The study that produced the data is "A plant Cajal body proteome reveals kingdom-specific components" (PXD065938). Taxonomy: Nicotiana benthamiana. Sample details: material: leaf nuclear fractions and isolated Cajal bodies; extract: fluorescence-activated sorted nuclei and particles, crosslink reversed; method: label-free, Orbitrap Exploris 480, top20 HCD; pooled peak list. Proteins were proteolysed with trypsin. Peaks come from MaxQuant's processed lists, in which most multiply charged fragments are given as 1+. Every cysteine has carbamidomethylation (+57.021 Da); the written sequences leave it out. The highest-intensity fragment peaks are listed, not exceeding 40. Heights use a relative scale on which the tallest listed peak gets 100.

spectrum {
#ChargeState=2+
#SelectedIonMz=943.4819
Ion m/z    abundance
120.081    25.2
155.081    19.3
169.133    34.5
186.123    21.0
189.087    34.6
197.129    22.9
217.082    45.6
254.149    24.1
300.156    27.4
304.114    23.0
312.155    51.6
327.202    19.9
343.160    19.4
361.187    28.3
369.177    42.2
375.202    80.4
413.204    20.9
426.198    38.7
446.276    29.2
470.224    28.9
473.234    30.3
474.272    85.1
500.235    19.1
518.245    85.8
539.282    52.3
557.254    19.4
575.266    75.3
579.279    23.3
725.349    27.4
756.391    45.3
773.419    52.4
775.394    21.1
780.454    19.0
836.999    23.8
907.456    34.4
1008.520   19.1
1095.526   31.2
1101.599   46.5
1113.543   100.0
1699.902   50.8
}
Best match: IFNVLGEPVDNLGPVDTS [0.90]
Modifications: none; Elemental formula: C84H132N20O29; Calculated monoisotopic mass: 1884.9469 Da; Mass error: +1.2 ppm; Bonds covered: 5 of 17; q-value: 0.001; Neutral mass: 1884.949 Da; Cleavage: one end was not made by the enzyme
Peaks accounted for:
y11: 1113.543
y5: 518.245
b4: 474.272
b3: 375.202
y6: 575.266
b7: 773.419
internal PVDNL: 539.282
internal PVD: 312.155
internal DT: 217.082
b7-NH3: 756.391
internal GPVD: 369.177
internal PVDN: 426.198
y2-H2O: 189.087
internal PV-CO: 169.133
y11-H2O: 1095.526
a4: 446.276
internal FNV: 361.187
internal LGE: 300.156
F immonium: 120.081
internal GPV: 254.149
y3-H2O: 304.114
internal PV: 197.129
internal PVDT: 413.204
internal NVL: 327.202
internal DNL: 343.160
y6-H2O: 557.254
internal GP: 155.081
y5-H2O: 500.235